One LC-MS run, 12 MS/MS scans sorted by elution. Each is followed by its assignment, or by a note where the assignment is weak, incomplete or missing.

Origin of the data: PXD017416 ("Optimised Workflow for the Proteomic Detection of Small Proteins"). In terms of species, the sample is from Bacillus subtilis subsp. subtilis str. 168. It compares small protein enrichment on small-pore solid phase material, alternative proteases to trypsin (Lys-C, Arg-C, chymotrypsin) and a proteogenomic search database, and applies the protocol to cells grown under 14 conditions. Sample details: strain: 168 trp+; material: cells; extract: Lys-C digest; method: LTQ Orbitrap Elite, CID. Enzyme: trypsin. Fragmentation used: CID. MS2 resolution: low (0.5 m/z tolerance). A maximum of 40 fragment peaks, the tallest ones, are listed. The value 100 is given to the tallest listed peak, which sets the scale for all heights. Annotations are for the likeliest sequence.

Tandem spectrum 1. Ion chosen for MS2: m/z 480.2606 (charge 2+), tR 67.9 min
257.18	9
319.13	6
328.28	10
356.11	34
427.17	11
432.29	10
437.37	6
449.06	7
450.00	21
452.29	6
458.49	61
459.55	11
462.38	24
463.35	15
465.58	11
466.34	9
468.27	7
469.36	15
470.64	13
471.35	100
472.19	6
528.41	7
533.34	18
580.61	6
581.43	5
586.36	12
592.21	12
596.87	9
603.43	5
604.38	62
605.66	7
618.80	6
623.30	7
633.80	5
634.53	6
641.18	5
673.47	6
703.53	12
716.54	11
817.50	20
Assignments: 257.18 b2, 319.13 y3, 328.28 a3, 356.11 b3, 427.17 b4, 432.29 y4, 471.35 parent-H2O++, 528.41 b5, 533.34 y5, 586.36 y6-H2O, 604.38 y6, 703.53 y7, 817.50 y8
Proposed peptide: [+43.0058]-VNVATIDGK, 0.90

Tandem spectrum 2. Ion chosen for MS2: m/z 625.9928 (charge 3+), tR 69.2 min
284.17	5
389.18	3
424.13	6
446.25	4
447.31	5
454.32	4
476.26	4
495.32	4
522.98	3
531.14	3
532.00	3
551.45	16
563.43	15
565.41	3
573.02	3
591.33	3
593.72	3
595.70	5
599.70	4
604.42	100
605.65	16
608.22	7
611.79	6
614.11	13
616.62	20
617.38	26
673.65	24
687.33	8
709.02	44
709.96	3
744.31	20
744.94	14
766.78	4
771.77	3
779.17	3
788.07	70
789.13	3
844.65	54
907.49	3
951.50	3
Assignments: 284.17 b3-H2O, 389.18 b4, 454.32 y7++, 476.26 y4, 522.98 y8++, 531.14 b6, 551.45 y9++, 563.43 y15+++, 616.62 y10++, 673.65 y11++, 709.02 y12++, 744.31 y13++, 788.07 y14++, 844.65 y15++, 907.49 y7, 951.50 b10-H2O
Proposed peptide: STLSAAIMGHPK[+43.0058]YEVTK, 0.85 / something else, 0.15

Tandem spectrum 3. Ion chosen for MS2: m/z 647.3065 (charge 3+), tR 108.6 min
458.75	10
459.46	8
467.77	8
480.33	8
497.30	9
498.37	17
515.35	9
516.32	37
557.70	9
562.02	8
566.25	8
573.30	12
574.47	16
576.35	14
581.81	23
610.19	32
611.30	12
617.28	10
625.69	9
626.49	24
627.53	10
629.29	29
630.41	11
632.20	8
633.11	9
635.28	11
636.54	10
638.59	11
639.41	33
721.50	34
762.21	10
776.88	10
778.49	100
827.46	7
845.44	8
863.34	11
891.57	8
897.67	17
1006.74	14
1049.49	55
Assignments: 458.75 b9-H2O++, 459.46 y4, 467.77 b9++, 516.32 b10-H2O++, 574.47 y5, 576.35 b5, 581.81 b11++, 610.19 b12++, 629.29 b6-H2O, 630.41 b6-H2O isotope, 638.59 y12-H2O++, 721.50 y6, 776.88 b15++, 778.49 y7, 845.44 b8-H2O, 863.34 b8, 891.57 y8, 897.67 b17++, 1006.74 y9, 1049.49 b10
Proposed peptide: [+57.0215]-FADNAADTADIGFDAQLK, 0.70 / something else, 0.30

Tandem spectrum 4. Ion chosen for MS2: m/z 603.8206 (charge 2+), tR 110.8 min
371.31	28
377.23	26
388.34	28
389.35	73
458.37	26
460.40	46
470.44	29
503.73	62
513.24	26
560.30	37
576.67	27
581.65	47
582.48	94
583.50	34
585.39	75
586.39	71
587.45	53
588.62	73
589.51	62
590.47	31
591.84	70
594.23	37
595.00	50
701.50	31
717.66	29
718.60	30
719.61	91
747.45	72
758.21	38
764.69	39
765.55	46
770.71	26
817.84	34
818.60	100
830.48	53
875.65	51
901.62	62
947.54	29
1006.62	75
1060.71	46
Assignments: 371.31 y3-H2O, 377.23 b3, 389.35 y3, 460.40 y4, 595.00 parent-H2O++, 701.50 y6, 747.45 b6, 818.60 b7, 830.48 y7, 901.62 y8, 947.54 b8, 1060.71 b9
Proposed peptide: [+43.0058]-YVAEQIAELK, 0.85 / something else, 0.15

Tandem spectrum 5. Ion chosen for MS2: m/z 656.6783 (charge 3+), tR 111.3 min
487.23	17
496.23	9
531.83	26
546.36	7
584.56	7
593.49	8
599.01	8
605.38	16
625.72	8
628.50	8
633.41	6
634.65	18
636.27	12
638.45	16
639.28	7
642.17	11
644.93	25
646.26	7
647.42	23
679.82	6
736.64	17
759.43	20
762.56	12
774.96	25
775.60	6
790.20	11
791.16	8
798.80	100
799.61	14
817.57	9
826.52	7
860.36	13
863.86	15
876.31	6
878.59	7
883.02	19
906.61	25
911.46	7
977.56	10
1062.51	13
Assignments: 487.23 b9-H2O++, 496.23 b9++, 531.83 b10++, 546.36 y5, 605.38 b5 or b11++, 759.43 y7, 762.56 b14++, 817.57 b15-H2O++, 826.52 b15++, 860.36 b8-H2O, 878.59 b8, 883.02 b16++, 906.61 y8, 911.46 b17++, 977.56 y9, 1062.51 b10
Proposed peptide: [+43.0058]-NKTAFGESLAFVNTQLGK, 0.75 / something else, 0.25

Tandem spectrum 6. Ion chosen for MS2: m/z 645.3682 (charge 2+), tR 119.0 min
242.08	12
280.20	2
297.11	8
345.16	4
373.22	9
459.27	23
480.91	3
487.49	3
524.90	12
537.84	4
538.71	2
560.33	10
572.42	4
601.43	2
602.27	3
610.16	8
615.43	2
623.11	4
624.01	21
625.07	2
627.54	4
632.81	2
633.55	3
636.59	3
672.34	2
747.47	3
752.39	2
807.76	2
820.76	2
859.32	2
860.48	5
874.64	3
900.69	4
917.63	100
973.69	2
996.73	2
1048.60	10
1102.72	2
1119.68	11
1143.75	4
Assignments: 242.08 b3, 373.22 b4, 459.27 y7++, 524.90 y8++, 560.33 y9++ or y4-H2O, 636.59 parent-H2O++, 917.63 y7, 996.73 b9, 1048.60 y8, 1102.72 y9-NH3, 1119.68 y9, 1143.75 b10
Proposed peptide: AVAMPLEK[+43.0058]LFK, 0.65 / something else, 0.35

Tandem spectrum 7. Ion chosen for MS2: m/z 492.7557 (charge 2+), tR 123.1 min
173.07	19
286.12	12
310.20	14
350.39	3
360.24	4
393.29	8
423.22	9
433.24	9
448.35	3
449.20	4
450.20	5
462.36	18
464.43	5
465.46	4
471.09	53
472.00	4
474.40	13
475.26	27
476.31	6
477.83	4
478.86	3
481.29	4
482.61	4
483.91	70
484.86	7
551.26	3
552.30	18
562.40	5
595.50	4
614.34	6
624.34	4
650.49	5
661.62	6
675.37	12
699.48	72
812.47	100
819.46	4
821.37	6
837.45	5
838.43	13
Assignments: 173.07 b1, 286.12 b2, 310.20 y2, 350.39 y5++, 423.22 y3, 433.24 b3, 483.91 parent-H2O++, 552.30 y4, 562.40 b4, 675.37 b5, 699.48 y5, 812.47 y6, 838.43 b6
Proposed peptide: [+43.0058]-ELFELYK, 0.90

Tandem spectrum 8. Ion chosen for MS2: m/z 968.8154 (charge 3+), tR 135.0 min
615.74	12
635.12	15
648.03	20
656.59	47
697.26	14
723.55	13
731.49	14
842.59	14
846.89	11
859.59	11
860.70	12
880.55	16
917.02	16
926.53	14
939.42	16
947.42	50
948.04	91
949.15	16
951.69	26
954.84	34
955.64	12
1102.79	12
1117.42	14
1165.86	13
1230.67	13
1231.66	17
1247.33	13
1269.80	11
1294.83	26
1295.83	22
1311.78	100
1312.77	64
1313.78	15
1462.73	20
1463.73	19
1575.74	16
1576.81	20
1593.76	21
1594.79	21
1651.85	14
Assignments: 656.59 y11++, 697.26 b12++, 731.49 y6, 859.59 y7, 951.69 y16++, 1117.42 b10, 1230.67 b11, 1294.83 y11-NH3, 1295.83 y11-NH3 isotope, 1311.78 y11, 1312.77 y11 isotope, 1462.73 b13-H2O, 1463.73 b13-H2O isotope, 1575.74 b14-H2O, 1593.76 b14, 1594.79 b14 isotope
Proposed peptide: AVIEC[+57.0215]EDADNLYSIPLELQK[+43.0058]QGLDK, 0.40 / something else, 0.60

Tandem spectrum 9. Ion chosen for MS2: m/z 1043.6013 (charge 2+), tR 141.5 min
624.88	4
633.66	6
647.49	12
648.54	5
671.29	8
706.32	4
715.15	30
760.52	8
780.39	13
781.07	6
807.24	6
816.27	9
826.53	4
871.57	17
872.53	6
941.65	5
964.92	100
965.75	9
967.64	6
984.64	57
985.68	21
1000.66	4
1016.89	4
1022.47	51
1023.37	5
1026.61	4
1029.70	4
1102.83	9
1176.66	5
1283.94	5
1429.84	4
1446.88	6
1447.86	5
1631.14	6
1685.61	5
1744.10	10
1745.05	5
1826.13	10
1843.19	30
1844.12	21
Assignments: 671.29 b6, 715.15 b13-H2O++, 816.27 b15++, 871.57 b8, 872.53 b8 isotope, 964.92 y18++, 967.64 b9-NH3, 984.64 b9, 985.68 b9 isotope, 1102.83 y10, 1283.94 b12, 1429.84 b13-NH3, 1446.88 b13, 1447.86 b13 isotope, 1631.14 b15, 1744.10 b16, 1745.05 b16 isotope, 1826.13 b17-NH3, 1843.19 b17, 1844.12 b17 isotope
Proposed peptide: [+43.0058]-DIGRSVSLLPTTYIAIVPK, 0.40 / something else, 0.60

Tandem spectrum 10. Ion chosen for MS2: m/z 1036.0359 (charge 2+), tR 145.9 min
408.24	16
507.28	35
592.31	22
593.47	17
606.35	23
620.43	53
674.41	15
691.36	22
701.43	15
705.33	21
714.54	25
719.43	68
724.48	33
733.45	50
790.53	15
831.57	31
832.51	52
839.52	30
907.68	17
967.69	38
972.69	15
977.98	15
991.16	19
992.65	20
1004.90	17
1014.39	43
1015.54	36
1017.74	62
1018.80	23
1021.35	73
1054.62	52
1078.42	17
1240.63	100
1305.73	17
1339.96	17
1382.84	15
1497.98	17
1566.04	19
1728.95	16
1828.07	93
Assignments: 714.54 b7-H2O, 831.57 b8, 967.69 y9, 1017.74 b9, 1018.80 b9 isotope, 1054.62 y10, 1240.63 y11, 1305.73 b13, 1339.96 y12, 1497.98 y14, 1566.04 b15, 1728.95 b16, 1828.07 b17
Proposed peptide: [+57.0215]-FAALNSAVWSGGSFIYVPK, 0.75 / something else, 0.25

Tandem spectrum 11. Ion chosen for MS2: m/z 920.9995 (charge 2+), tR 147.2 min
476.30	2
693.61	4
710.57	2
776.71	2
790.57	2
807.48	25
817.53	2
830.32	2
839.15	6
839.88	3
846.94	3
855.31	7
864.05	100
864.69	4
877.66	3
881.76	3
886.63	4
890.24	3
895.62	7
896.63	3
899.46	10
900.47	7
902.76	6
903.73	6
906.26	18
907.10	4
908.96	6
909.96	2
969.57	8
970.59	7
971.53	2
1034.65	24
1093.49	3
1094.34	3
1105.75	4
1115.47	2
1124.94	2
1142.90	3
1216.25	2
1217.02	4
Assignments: no assignments
Proposed peptide: no peptide assigned

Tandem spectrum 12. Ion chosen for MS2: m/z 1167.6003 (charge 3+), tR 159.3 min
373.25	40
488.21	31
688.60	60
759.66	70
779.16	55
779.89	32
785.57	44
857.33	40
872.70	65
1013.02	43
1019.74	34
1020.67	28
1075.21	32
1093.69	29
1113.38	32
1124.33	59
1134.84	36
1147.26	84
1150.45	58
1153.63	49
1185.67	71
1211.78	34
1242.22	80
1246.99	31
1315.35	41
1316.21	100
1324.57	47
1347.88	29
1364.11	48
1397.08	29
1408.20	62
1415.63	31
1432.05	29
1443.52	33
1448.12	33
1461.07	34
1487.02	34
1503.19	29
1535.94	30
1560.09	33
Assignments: 373.25 y3, 688.60 y6, 759.66 y7, 779.16 b14++, 785.57 b6, 872.70 y8, 1019.74 y9, 1315.35 b24++, 1415.63 y27++, 1461.07 y13, 1560.09 y14
Proposed peptide: [+43.0058]-DRIIMLGSAIDDNVANSIVSQLLFLAAEDPEK, 0.30 / something else, 0.70